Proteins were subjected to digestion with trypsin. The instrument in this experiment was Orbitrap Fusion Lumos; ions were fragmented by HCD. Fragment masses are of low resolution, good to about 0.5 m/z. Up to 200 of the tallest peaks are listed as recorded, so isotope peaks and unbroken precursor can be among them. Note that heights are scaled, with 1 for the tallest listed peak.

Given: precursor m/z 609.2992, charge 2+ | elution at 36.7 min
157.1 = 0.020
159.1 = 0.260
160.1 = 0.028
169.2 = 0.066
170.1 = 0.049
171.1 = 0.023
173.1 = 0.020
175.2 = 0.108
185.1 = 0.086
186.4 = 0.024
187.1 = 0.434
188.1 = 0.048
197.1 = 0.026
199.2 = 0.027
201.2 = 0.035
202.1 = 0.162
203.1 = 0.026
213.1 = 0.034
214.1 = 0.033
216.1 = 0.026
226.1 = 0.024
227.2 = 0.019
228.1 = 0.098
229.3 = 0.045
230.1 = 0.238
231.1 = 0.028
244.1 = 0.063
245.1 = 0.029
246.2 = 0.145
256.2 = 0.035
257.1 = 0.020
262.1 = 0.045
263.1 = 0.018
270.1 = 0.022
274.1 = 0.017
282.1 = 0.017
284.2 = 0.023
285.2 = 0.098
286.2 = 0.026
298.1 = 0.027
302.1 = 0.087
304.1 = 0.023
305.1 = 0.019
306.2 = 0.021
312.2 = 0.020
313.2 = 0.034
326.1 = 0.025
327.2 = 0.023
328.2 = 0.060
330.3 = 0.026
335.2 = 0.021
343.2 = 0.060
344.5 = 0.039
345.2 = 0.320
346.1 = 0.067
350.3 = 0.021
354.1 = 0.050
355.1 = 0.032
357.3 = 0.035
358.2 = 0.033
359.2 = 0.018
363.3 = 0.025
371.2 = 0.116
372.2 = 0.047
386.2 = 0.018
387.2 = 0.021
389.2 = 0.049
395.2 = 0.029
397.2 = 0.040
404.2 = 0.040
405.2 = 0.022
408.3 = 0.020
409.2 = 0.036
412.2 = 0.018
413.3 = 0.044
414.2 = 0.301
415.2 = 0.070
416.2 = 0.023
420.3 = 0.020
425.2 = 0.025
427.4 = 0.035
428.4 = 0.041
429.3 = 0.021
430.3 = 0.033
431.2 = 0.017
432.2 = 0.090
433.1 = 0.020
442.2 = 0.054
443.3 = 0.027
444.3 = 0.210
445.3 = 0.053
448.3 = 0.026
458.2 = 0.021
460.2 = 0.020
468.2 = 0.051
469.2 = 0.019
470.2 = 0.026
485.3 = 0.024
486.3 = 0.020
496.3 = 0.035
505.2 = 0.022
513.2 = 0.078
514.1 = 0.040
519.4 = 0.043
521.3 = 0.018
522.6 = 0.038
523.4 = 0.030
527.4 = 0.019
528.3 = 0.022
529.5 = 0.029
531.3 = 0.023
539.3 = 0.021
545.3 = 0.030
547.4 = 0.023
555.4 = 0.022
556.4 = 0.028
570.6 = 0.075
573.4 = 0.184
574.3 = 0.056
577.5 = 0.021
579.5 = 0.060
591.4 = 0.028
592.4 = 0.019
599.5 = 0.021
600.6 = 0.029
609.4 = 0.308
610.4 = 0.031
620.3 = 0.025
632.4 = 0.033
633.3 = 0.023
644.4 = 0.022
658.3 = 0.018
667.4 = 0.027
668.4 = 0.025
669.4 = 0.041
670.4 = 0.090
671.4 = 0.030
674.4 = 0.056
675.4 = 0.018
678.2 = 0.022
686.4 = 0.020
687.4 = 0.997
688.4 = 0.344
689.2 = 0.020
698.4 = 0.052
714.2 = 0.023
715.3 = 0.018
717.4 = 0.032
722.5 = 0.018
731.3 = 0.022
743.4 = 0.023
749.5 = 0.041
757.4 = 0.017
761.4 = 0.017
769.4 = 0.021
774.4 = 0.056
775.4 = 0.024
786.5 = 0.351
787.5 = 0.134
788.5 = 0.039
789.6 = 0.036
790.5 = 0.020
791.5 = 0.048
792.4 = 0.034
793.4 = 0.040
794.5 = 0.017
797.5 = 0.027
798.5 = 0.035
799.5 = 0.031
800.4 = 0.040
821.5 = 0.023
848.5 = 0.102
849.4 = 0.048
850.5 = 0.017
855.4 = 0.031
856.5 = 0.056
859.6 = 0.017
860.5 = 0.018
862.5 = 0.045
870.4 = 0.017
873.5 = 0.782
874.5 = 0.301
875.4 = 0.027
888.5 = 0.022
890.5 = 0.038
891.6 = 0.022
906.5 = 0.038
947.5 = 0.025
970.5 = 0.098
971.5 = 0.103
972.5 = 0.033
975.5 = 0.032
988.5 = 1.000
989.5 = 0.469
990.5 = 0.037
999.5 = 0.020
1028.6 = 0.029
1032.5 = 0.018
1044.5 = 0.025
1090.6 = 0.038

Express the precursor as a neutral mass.
First m/z − 1.00728, then × 2: 1216.584 Da.

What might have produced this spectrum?
1) [Carbamyl]-WDSVNEVVAR | good, 90%

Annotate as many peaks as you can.
mz,ion
159.1,imm(W)
175.2,y1
202.1,a1
228.1,y2-H2O
230.1,b1
246.2,y2
345.2,b2 or y3
404.2,a3
414.2,b3-H2O
415.2,b3-H2O M+1
432.2,b3
433.1,b3 M+1
444.3,y4
445.3,y4 M+1
513.2,b4-H2O
531.3,b4
555.4,y5-H2O
573.4,y5
574.3,y5 M+1
669.4,y6-H2O
670.4,y6-NH3
671.4,y6-NH3 M+1
687.4,y6
688.4,y6 M+1
774.4,b6
775.4,b6 M+1
786.5,y7
787.5,y7 M+1
873.5,y8
874.5,y8 M+1
970.5,y9-H2O
971.5,y9-NH3
988.5,y9
989.5,y9 M+1